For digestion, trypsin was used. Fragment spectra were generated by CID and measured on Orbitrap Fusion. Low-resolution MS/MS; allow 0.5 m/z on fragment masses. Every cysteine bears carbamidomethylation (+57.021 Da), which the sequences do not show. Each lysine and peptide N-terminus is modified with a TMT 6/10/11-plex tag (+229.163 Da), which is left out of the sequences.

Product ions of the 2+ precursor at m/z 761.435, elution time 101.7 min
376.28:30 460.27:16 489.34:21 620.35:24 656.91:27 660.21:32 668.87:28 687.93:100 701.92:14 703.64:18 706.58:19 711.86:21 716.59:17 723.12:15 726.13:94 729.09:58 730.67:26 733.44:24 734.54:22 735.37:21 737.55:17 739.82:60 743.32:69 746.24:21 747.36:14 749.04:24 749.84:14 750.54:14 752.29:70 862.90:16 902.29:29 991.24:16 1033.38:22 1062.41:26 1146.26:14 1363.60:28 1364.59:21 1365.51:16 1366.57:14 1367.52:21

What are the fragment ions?
* 376.28 = y1
* 489.34 = y2
* 620.35 = y3
* 991.24 = y6
* 1062.41 = y7
* 460.27 = b2
* 660.21 = b4
* 902.29 = b6
* 1033.38 = b7
* 1146.26 = b8
* 752.29 = prec-H2O++

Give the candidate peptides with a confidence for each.
TEAELEMLK, almost certain, 99%

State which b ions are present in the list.
b2, b4, b6, b7 and b8.